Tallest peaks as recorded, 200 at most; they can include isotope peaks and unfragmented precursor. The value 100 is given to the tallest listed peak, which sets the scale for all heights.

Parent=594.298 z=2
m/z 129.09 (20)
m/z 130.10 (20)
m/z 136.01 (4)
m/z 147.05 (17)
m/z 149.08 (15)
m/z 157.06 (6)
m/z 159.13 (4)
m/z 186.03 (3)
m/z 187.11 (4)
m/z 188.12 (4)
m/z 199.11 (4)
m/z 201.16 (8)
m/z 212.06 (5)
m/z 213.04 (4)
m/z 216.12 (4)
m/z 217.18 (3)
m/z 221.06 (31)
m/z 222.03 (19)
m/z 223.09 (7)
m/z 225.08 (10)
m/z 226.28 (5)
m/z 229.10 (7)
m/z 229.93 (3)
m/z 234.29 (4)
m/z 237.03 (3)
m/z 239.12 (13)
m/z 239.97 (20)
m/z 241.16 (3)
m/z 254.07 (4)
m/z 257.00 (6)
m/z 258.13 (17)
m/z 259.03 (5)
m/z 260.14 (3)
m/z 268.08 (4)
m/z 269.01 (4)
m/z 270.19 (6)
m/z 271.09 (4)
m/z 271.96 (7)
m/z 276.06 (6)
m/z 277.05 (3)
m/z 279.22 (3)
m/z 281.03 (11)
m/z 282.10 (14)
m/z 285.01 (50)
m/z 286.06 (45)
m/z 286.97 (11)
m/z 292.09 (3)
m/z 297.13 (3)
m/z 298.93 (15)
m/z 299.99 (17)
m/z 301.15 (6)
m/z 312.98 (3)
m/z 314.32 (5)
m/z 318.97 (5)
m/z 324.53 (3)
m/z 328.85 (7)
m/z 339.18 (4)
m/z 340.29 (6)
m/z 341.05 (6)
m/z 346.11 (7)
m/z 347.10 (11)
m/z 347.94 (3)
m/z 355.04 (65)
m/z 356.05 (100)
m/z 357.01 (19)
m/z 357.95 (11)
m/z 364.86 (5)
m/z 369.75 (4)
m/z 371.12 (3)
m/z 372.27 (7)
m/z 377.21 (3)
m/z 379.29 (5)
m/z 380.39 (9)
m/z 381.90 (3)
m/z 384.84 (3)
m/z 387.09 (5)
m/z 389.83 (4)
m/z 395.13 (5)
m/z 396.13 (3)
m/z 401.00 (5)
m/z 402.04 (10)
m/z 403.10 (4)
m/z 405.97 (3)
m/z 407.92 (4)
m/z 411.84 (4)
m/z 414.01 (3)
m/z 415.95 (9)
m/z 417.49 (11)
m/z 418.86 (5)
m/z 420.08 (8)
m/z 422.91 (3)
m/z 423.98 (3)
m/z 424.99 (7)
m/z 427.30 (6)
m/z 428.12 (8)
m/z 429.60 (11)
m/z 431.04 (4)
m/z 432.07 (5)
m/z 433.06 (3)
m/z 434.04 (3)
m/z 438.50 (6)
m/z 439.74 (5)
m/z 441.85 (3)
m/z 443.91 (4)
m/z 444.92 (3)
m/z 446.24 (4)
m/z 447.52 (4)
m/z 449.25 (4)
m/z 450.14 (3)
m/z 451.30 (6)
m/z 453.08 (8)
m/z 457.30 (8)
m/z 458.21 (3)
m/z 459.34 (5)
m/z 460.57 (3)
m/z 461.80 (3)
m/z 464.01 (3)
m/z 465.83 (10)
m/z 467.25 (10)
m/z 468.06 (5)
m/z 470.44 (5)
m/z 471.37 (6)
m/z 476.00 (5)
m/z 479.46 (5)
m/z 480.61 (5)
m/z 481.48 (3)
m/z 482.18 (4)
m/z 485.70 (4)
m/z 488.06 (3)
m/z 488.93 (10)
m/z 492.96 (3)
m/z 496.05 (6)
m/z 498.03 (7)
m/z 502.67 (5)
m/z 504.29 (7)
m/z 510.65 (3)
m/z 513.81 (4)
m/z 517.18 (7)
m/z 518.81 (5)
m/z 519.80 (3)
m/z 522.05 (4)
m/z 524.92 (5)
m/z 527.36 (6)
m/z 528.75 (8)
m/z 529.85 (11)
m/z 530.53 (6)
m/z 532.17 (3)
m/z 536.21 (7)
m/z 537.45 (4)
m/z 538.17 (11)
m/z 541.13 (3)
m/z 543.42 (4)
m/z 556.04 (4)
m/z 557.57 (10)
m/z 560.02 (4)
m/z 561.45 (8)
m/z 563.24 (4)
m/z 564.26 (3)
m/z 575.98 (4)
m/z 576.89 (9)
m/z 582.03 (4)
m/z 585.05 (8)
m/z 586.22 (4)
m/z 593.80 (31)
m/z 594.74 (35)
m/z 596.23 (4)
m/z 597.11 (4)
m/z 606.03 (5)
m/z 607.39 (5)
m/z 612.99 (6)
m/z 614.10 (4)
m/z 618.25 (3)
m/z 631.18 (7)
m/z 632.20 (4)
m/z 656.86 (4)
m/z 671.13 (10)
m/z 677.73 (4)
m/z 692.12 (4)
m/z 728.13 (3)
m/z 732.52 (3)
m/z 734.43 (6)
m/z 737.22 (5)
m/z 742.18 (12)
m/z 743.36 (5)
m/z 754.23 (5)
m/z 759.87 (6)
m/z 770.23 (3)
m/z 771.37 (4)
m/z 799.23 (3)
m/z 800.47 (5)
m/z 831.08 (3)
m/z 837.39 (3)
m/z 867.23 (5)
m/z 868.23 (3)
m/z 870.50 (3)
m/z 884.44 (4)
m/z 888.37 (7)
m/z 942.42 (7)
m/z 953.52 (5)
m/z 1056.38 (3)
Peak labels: y1 +K = 147.05, y2 +E = 276.06, y3 +A = 347.10, y4 +V = 446.24, y7^2+ +KNA = 380.39, b3 +[+42.0106]-ADA = 299.99, b6 +EKN = 671.13, b7 +A = 742.18, y1-18 = 129.09, y1-17 = 130.10, y2-18 = 258.13, b3-18 = 282.10, b7 isotope = 743.36
Best candidate: [+42.0106]-ADAEKNAVAEK
ID confidence: secure
Chemical formula: C49H82N14O20 | Cleavages seen: 7 of 10 | Source protein: Outer kinetochore KNL1 complex subunit ZWINT (Zwint, Q9CQU5) | Location: 2-12 | Protein's organism: Mus musculus | Precursor neutral mass: 1186.581 Da | Residues the ladder does not order: A1-A3, K5-N6

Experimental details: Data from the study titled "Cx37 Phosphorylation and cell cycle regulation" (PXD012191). The origin of the sample is Mus musculus. The study maps phosphorylation sites on connexin 37 that regulate growth arrest, proliferation or death. Rat insulinoma cells inducibly expressing mouse Cx37 were induced with doxycycline for 24 h, left untreated or treated with a PKC activator (phorbol ester) or a PKC inhibitor (bisindolylmaleimide), and Cx37 was immunoprecipitated for phosphosite mapping. Sample conditions: strain: iRin37-WT (rat insulinoma cell line); material: cells, immunoprecipitated Cx37 gel band; genotype: doxycycline-inducible wild type Cx37; time: 24 h doxycycline induction; extract: Cx37 immunoprecipitation, in-gel trypsin digest. The instrument in this experiment was Orbitrap Fusion Lumos. MS2 resolution: low (0.5 m/z tolerance).